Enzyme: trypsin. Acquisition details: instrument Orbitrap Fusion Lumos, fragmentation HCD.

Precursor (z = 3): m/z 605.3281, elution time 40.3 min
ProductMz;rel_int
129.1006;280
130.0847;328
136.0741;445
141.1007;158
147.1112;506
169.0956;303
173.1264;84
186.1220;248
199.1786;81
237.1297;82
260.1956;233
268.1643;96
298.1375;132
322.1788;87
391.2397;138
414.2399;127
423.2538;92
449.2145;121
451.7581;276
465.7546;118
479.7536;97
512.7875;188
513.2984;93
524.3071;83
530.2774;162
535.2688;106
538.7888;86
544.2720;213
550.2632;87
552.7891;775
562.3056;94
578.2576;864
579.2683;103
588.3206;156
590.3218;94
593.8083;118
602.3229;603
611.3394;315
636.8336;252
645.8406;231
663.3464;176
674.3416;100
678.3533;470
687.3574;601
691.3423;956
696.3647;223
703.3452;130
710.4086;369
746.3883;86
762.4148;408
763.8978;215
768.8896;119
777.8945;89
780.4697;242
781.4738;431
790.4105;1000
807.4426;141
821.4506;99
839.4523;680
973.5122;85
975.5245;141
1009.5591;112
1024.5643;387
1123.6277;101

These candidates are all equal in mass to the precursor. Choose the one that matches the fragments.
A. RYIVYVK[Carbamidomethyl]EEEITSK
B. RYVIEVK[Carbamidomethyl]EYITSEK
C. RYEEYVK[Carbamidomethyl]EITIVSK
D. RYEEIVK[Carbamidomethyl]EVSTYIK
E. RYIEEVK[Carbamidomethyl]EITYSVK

Answer: D
Number of matched b and y ions: 1 for A, 1 for B, 3 for C, 19 for D and 11 for E.

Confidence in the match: 90%
Interpreted peaks: {"y1-H2O": 129.1006, "y1-NH3": 130.0847, "Imm-Y": 136.0741, "y1": 147.1112, "y2": 260.1956, "b3": 449.2145, "b7-NH3^2": 479.7536, "y8^2": 512.7875, "y4": 524.3071, "b8-NH3^2": 544.2720, "a4": 550.2632, "b8^2": 552.7891, "b4": 578.2576, "b9-NH3^2": 593.8083, "b9^2": 602.3229, "y5": 611.3394, "b10-H2O^2": 636.8336, "b10^2": 645.8406, "a5": 663.3464, "b11-H2O^2": 687.3574, "b5": 691.3423, "b11^2": 696.3647, "y6": 710.4086, "a6": 762.4148, "b12-H2O^2": 768.8896, "b12^2": 777.8945, "b6": 790.4105, "y7": 839.4523, "b7": 975.5245, "y8": 1024.5643, "y9": 1123.6277}